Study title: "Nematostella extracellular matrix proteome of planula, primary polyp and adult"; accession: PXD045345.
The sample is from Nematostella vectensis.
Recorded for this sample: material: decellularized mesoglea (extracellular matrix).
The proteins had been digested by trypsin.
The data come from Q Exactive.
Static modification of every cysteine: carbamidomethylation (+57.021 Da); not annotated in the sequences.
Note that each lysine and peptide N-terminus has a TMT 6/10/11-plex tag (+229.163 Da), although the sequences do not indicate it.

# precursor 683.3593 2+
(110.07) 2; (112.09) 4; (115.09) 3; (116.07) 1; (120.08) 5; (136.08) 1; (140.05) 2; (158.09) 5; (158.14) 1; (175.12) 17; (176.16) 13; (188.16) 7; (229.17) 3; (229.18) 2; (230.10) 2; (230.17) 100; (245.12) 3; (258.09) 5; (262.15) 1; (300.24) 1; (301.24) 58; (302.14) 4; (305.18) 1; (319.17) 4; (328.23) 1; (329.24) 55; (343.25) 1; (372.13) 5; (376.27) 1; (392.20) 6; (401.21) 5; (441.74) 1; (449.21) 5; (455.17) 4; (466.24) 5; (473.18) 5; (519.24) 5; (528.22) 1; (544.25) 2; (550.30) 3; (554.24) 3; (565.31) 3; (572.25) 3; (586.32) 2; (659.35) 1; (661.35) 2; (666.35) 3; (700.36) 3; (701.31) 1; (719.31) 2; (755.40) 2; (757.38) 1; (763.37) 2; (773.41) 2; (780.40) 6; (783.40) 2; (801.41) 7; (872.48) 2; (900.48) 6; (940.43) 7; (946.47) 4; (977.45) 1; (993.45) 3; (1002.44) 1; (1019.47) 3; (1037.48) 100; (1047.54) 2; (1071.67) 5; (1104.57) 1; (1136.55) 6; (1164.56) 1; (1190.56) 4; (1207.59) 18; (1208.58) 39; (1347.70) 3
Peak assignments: y1 (175.12), y2 (262.15), y3 (319.17), y4 (466.24), y5 (565.31), y6 (666.35), y7 (780.40), y8 (940.43), y9 (1037.48), y9++ (519.24), b1 (329.24), b3 (586.32), b4 (700.36), b5 (801.41), b6 (900.48), b7 (1047.54), b8 (1104.57), y1-NH3 (158.09), y2-NH3 (245.12), y3-NH3 (302.14), y4-NH3 (449.21), y7-NH3 (763.37), y9-H2O (1019.47), b5-H2O (783.40), a1 (301.24), a5 (773.41), a6 (872.48), int PC-CO (230.10), int PC (258.09), int PCN (372.13), int PCNT (473.18), int PCNTV (572.25), int PCNTVF (719.31), immonium R-NH3 (112.09), immonium F (120.08), cleaved tag (230.17)
Candidates:
  VPCNTVFGSR - confident, 99%
Calculated monoisotopic mass: 1364.7074 Da | Bond coverage: 9 of 9 | Neutral mass: 1364.704 Da